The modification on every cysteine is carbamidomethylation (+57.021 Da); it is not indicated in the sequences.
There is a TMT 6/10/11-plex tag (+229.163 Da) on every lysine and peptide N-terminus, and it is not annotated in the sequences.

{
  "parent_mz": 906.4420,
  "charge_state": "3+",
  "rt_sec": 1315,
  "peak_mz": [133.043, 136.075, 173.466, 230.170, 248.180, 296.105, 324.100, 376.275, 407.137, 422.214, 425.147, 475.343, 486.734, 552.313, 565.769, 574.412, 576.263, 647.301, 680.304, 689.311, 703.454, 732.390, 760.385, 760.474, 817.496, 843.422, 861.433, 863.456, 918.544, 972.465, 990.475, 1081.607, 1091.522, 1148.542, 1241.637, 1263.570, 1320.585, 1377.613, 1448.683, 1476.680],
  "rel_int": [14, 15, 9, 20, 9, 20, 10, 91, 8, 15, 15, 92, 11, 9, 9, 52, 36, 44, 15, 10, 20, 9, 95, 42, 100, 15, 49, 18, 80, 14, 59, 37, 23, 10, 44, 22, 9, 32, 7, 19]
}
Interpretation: ACDALTETGDGGVCYTGGEVVK
Estimated confidence: firm
Could also be: none
Modified residues: only the fixed ones
Mass error: -1.8 ppm
Intensity explained: 91%
Bonds covered: 19 of 21
Source protein: Uncharacterized protein (CTHT_0055120, G0SBX3)
Position in protein: 126-147
Ions assigned: 133.043 = immonium C(cam), 136.075 = immonium Y, 230.170 = whole tag, 296.105 = int CY-CO, 324.100 = int CY, 376.275 = y1, 407.137 = int CYT-H2O, 425.147 = int CYT, 475.343 = y2, 574.412 = y3, 576.263 = b3, 647.301 = b4, 703.454 = y4, 732.390 = a5, 760.385 = b5, 760.474 = y5, 817.496 = y6, 843.422 = b6-H2O, 861.433 = b6, 918.544 = y7, 972.465 = b7-H2O, 990.475 = b7, 1081.607 = y8, 1091.522 = b8, 1148.542 = b9, 1241.637 = y9, 1263.570 = b10, 1320.585 = b11, 1377.613 = b12, 1448.683 = a13, 1476.680 = b13

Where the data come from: The sample was taken from Thermochaetoides thermophila. Mycelium ground in liquid nitrogen, phenol extraction, trypsin digestion, TMT-10plex labelling, high-pH reversed-phase fractionation; HILIC glycopeptide enrichment with PNGase F deglycosylation; nanoLC-MS/MS data-dependent acquisition on Orbitrap. Conditions of this sample: strain: CGMCC 3.17990; material: mycelium; medium: CCM medium; time: 3 days growth; temperature: 30, 50 and 55 °C mixed in one TMT set; fraction: 6. Digestion enzyme: trypsin. Instrument: Q Exactive Plus; fragmentation: HCD.